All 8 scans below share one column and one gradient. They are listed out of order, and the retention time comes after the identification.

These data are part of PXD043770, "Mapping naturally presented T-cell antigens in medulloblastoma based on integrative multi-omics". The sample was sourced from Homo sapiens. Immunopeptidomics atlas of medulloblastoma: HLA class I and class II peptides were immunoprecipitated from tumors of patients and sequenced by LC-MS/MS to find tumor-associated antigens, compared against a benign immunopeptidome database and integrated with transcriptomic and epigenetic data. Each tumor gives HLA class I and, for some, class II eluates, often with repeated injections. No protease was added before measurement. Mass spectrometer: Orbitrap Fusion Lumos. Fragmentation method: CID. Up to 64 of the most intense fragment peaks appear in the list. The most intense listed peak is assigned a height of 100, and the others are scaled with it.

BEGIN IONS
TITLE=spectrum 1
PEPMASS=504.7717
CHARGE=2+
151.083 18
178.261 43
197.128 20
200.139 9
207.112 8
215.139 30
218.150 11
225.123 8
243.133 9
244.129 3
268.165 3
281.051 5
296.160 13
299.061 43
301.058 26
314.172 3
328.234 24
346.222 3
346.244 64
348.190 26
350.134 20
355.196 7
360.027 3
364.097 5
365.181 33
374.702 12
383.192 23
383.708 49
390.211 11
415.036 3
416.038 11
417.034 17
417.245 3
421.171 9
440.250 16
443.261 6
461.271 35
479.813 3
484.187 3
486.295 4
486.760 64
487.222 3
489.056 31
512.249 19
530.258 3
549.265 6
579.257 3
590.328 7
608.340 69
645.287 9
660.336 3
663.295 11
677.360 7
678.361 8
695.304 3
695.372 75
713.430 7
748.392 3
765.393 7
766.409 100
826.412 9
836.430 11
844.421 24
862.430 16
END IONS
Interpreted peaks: 218.150 (y2 +AK), 346.244 (y3 +K), 461.271 (y4 +D), 608.340 (y5 +F), 695.372 (y6 +S), 348.190 (y6++), 766.409 (y7 +A), 383.708 (y7++), 440.250 (y8++ +I), 243.133 (b2 +EI), 314.172 (b3 +A), 663.295 (b6 +SFD), 862.430 (b8 +KA), 200.139 (y2-H2O), 328.234 (y3-H2O), 443.261 (y4-H2O), 590.328 (y5-H2O), 677.360 (y6-H2O), 748.392 (y7-H2O), 374.702 (y7-H2O++), 225.123 (b2-H2O), 296.160 (b3-H2O), 383.192 (b4-H2O), 530.258 (b5-H2O), 645.287 (b6-H2O), 844.421 (b8-H2O), 215.139 (a2), 244.129 (DK internal), 350.134 (SFD internal), 421.171 (ASFD internal)
Candidate peptides:
#1 EIASFDKAK [99%]
Retention time: 24.3 min

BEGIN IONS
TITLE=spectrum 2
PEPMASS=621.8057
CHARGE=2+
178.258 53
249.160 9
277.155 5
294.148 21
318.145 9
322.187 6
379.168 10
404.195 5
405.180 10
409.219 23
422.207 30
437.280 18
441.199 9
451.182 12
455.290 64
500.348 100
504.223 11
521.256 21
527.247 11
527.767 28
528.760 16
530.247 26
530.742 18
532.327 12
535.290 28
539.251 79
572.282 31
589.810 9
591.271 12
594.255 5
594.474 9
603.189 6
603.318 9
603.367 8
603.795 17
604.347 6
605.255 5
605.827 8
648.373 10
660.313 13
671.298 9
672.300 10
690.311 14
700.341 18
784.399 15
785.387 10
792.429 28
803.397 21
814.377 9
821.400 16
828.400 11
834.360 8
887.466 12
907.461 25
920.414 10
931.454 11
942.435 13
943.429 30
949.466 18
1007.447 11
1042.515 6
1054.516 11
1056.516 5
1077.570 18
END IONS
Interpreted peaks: 294.148 (y2 +KM[Oxidation]), 422.207 (y3 +Q), 535.290 (y4 +I), 648.373 (y5 +L), 792.429 (y7 +GS), 907.461 (y8 +D), 1054.516 (y9 +F), 527.767 (y9++), 451.182 (b4), 821.400 (b8), 949.466 (b9 +Q), 1077.570 (b10 +K), 404.195 (y3-H2O), 405.180 (y3-NH3), 318.145 (b3-H2O), 690.311 (b7-H2O), 803.397 (b8-H2O), 931.454 (b9-H2O), 589.810 (parent-CH4SO++)
Candidate peptides:
#1 TSFDGSLIQKM[Oxidation] [99%]
Looks chimeric with: GEIDQQYSRF, charge 2, m/z 621.79; its peaks: 322.187 (y2), 409.219 (y3), 572.282 (y4), 671.298 (b6), 700.341 (y5), 828.400 (y6), 834.360 (b7), 943.429 (y7), 1056.516 (y8)
Retention time: 46.2 min

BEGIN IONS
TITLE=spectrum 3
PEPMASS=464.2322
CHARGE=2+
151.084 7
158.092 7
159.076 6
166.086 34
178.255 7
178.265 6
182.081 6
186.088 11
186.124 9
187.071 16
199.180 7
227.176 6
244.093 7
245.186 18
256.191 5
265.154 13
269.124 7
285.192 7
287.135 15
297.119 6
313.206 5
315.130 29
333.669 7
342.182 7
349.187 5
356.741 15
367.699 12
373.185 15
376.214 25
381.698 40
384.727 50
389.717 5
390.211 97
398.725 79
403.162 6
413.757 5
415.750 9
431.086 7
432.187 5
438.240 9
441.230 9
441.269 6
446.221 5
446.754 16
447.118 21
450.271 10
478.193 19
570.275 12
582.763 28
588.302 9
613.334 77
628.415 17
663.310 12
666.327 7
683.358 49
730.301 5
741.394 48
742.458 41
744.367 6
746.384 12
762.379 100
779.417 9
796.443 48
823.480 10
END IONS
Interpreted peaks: 166.086 (y1 +F), 265.154 (y2 +V), 450.271 (y4 +GK), 613.334 (y5 +Y), 741.394 (y7 +GA), 187.071 (b2 +GE), 244.093 (b3 +G), 315.130 (b4 +A), 478.193 (b5 +Y), 663.310 (b7 +GK), 762.379 (b8 +V), 297.119 (b4-H2O), 744.367 (b8-H2O), 159.076 (a2), 287.135 (a4), 285.192 (GKV internal), 349.187 (YGK internal)
Candidate peptides:
#1 GEGAYGKVF [99%]
Retention time: 40.0 min

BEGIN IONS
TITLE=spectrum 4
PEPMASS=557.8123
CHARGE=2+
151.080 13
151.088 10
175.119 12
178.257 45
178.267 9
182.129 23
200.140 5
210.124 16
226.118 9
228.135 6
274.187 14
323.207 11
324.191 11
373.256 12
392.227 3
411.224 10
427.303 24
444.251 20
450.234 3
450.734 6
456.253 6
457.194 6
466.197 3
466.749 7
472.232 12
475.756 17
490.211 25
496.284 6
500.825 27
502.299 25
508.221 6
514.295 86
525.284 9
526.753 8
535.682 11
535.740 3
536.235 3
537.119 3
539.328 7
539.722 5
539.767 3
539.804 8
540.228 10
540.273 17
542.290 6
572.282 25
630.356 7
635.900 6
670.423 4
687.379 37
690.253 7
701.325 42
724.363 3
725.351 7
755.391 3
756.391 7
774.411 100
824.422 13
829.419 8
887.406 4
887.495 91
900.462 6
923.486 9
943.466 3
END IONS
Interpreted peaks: 175.119 (y1 +R), 274.187 (y2 +V), 373.256 (y3 +V), 502.299 (y4 +E), 630.356 (y5 +Q), 687.379 (y6 +G), 774.411 (y7 +S), 887.495 (y8 +I), 444.251 (y8++), 228.135 (b2 +QV), 210.124 (b2-H2O), 323.207 (b3-H2O), 324.191 (b3-NH3), 411.224 (b4-NH3), 724.363 (b7-H2O), 725.351 (b7-NH3), 824.422 (b8-NH3), 923.486 (b9-NH3), 200.140 (a2)
Candidate peptides:
#1 QVISGQEVVR [99%]
Retention time: 34.0 min

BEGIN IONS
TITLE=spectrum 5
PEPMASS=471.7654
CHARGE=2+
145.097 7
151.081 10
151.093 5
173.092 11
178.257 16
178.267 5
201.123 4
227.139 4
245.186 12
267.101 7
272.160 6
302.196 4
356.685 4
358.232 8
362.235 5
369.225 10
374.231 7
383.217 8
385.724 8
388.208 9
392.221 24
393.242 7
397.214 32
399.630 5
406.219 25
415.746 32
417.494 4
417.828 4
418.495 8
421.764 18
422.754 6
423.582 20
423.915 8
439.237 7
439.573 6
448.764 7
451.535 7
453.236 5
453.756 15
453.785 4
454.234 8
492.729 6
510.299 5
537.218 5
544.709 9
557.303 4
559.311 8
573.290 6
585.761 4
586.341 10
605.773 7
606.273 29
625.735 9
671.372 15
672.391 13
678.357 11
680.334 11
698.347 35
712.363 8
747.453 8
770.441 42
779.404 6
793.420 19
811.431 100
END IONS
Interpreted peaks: 245.186 (y2 +IL), 671.372 (y6), 770.441 (y7 +V), 385.724 (y7++), 173.092 (b2 +TA), 272.160 (b3 +V), 698.347 (b7), 811.431 (b8 +I), 406.219 (b8++), 680.334 (b7-H2O), 793.420 (b8-H2O), 397.214 (b8-H2O++), 145.097 (a2)
Candidate peptides:
#1 TAVSHTTIL [98%]
Retention time: 36.0 min

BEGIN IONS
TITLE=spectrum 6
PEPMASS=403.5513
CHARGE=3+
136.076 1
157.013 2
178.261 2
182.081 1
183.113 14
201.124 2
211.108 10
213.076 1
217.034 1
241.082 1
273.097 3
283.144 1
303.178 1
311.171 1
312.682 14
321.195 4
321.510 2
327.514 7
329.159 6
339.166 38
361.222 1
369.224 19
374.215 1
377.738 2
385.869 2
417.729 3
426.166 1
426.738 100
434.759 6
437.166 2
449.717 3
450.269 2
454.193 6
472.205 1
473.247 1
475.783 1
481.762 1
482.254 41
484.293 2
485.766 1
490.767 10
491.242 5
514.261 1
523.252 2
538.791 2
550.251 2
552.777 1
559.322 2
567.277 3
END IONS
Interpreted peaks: 303.178 (y2 +QR), 374.215 (y3 +A), 312.682 (y5++ +HL), 369.224 (y6++ +L), 426.738 (y7++ +D), 490.767 (y8++ +Q), 327.514 (y8+++), 472.205 (b4), 417.729 (y7-H2O++), 481.762 (y8-H2O++), 482.254 (y8-NH3++), 211.108 (b2-H2O), 339.166 (b3-H2O), 454.193 (b4-H2O), 567.277 (b5-H2O), 201.124 (a2)
Candidate peptides:
#1 EVQDLHLAQR [99%]
Retention time: 31.9 min

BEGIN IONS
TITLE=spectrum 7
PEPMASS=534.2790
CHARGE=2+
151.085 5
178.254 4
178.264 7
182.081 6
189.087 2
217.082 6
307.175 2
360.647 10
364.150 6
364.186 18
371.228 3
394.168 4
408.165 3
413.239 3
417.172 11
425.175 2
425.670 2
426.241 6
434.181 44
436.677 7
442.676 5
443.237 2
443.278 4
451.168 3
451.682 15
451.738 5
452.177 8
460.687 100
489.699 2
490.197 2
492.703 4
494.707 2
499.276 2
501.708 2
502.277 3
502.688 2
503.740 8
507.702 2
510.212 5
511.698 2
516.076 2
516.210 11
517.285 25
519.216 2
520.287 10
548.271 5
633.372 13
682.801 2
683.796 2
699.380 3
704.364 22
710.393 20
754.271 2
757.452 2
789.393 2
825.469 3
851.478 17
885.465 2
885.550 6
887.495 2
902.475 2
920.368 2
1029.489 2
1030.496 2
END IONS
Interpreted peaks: 364.186 (y3 +PTF), 520.287 (y4 +R), 633.372 (y5 +L), 851.478 (y7 +FA), 426.241 (y7++), 217.082 (b2 +SE), 364.150 (b3 +F), 548.271 (b5 +AL), 902.475 (b8 +RPT), 451.738 (b8++), 502.277 (y4-H2O), 417.172 (b4-H2O), 189.087 (a2)
Candidate peptides:
#1 SEFALRPTF [99%]
Retention time: 60.1 min

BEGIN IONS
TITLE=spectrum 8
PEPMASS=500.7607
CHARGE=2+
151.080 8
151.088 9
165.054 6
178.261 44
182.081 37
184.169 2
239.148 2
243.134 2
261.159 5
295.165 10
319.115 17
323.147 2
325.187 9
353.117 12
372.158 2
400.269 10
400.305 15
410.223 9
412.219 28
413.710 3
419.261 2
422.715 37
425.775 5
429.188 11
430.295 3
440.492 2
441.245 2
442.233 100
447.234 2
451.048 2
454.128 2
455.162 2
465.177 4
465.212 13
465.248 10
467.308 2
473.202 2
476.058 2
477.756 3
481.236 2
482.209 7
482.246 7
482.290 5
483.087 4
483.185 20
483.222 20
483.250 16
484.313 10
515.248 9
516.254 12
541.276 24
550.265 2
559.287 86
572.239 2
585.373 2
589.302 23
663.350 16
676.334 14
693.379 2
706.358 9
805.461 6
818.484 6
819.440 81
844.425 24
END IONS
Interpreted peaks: 182.081 (y1 +Y), 295.165 (y2 +L), 442.233 (y3 +F), 589.302 (y4 +F), 676.334 (y5 +S), 844.425 (y7 +PA), 325.187 (b4), 412.219 (b5 +S), 559.287 (b6 +F), 706.358 (b7 +F), 819.440 (b8 +L), 541.276 (b6-H2O), 261.159 (FL internal), 550.265 (PASFF internal), 663.350 (PASFFL internal)
Candidate peptides:
#1 GVPASFFLY [99%]
Retention time: 85.6 min